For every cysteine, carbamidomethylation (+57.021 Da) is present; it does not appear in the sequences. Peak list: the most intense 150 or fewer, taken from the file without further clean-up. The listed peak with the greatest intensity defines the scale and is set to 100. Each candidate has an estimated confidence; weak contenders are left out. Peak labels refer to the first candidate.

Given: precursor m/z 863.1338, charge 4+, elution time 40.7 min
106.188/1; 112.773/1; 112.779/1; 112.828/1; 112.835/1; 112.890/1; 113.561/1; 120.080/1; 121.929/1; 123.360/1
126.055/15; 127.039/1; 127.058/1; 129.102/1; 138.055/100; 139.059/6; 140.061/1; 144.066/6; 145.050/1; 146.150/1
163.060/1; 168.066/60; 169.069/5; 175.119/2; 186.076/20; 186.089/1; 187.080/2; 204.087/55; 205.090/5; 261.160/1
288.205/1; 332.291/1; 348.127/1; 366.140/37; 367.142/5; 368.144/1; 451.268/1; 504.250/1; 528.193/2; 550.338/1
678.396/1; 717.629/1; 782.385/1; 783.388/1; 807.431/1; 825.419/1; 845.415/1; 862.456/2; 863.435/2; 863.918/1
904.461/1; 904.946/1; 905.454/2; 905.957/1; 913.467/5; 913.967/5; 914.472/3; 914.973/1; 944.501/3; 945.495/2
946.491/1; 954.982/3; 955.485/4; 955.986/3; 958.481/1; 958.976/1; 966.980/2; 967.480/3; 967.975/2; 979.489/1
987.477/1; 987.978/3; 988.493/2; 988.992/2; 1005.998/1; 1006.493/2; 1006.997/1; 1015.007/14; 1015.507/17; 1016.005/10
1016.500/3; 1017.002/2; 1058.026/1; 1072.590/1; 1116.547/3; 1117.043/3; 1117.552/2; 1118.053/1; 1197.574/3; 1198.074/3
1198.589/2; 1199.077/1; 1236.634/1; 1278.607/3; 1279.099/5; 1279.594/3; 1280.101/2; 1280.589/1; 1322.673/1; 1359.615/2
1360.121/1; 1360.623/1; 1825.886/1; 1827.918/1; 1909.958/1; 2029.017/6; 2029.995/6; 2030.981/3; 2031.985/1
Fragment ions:
- 138.055: HexNAc fragment oxonium
- 139.059: HexNAc fragment oxonium isotope
- 140.061: HexNAc fragment oxonium 2nd isotope
- 144.066: HexNAc fragment oxonium
- 168.066: HexNAc-2H2O oxonium
- 169.069: HexNAc-2H2O oxonium isotope
- 175.119: y1
- 186.076: HexNAc-H2O oxonium
- 187.080: HexNAc-H2O oxonium isotope
- 204.087: HexNAc oxonium
- 205.090: HexNAc oxonium isotope
- 366.140: HexHexNAc oxonium
- 367.142: HexHexNAc oxonium isotope
- 368.144: HexHexNAc oxonium 2nd isotope
- 451.268: y3
- 528.193: Hex2HexNAc oxonium
- 678.396: y5
- 807.431: y6
- 913.467: Y0^2+
- 913.967: Y0^2+ isotope
- 914.472: Y0^2+ 2nd isotope
- 914.973: Y0^2+ 3rd isotope
- 944.501: y7
- 1015.007: Y1^2+
- 1015.507: Y1^2+ isotope
- 1016.005: Y1^2+ 2nd isotope
- 1016.500: Y1^2+ 3rd isotope
- 1116.547: Y2^2+
- 1117.043: Y2^2+ isotope
- 1117.552: Y2^2+ 2nd isotope
- 1118.053: Y2^2+ 3rd isotope
- 1197.574: Y3^2+
- 1198.074: Y3^2+ isotope
- 1278.607: Y4^2+
- 1279.099: Y4^2+ isotope
- 1279.594: Y4^2+ 2nd isotope
- 1280.101: Y4^2+ 3rd isotope
- 1322.673: y10
- 1359.615: Y5^2+
- 1360.121: Y5^2+ isotope
- 1360.623: Y5^2+ 2nd isotope
- 2029.017: Y1
Peptide candidates:
1. FLN(HexNAc4Hex5)ESYKHEQVYIR at M+1 | 0.90
Modified residues: an N-glycan of composition HexNAc4Hex5 on N3
Chemical formula: C146H226N26O69
Cleavages seen: 6 of 13
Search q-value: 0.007
Protein: Prostatic acid phosphatase (ACP3, P15309)
Taxon: Homo sapiens
Neutral mass: 3448.506 Da (M+1 peak)
Residues whose order the peaks leave open: F1-E4, S5-K7, Q10-V11, Y12-I13

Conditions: Taxonomy: Homo sapiens. The protease here was trypsin. Fragmentation by HCD; spectra measured on Q Exactive Plus.